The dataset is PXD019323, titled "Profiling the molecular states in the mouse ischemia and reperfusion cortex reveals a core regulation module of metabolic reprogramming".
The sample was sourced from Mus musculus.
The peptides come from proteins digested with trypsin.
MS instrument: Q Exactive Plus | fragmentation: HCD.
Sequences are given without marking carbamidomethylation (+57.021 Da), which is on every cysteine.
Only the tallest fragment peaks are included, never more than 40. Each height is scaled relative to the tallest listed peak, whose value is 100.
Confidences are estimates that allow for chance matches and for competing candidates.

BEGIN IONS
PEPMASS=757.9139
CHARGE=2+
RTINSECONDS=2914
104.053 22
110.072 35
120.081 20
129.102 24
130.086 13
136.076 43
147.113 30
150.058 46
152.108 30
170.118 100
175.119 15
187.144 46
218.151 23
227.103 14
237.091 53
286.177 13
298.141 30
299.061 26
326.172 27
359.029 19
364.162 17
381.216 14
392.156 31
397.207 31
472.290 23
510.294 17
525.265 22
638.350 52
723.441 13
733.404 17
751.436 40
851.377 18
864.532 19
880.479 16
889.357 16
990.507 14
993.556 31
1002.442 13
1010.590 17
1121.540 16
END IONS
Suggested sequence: LPEAVQLIEK[+86.0368]ASM (prob. 90%)
Precursor error: +4.7 ppm
Intensity explained: 35%
From protein: Gamma-soluble NSF attachment protein (Napg, Q9CWZ7)
Protein's organism: Mus musculus
Precursor neutral mass: 1513.813 Da
Peak assignments:
  237.091 y2
  638.350 b6
  150.058 y1
  751.436 b7
  397.207 int. PEAV
  993.556 b9
  298.141 int. PEA
  525.265 int. PEAVQ
  104.053 imm(M)
  864.532 b8
  510.294 b5
  723.441 a7